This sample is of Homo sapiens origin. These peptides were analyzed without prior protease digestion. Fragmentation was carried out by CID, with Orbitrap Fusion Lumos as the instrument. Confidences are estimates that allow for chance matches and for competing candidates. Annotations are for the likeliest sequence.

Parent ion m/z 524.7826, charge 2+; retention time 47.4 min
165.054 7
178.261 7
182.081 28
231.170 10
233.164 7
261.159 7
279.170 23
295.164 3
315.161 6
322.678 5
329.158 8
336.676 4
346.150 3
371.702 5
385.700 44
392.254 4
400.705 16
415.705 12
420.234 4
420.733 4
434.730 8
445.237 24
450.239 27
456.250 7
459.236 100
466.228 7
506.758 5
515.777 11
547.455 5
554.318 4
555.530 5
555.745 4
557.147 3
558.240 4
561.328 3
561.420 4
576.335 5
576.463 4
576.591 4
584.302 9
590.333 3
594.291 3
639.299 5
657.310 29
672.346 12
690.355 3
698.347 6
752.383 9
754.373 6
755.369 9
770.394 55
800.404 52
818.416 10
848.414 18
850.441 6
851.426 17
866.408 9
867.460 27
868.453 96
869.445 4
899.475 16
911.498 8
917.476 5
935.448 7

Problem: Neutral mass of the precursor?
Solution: 1047.551 Da, calculated as (m/z − 1.00728) × 2.

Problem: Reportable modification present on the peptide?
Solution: No.

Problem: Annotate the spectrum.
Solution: y2 +FL at 279.170; y3 +L at 392.254; y8 at 911.498; y8++ at 456.250; b5 at 558.240; b6 +V at 657.310; b6++ at 329.158; b7 +L at 770.394; b7++ at 385.700; b8++ +F at 459.236; y2-H2O at 261.159; b3-H2O at 346.150; b6-H2O at 639.299; b7-H2O at 752.383; parent-H2O++ at 515.777

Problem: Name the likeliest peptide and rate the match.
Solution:
1) HPEHGVLFL: 99%
Probably co-isolated: VIDQQNGLY (2+), giving y1 at 182.081; y2 at 295.164; y4 at 466.228; b5 at 584.302; y5 at 594.291; b6 at 698.347; b7 at 755.369; b8 at 868.453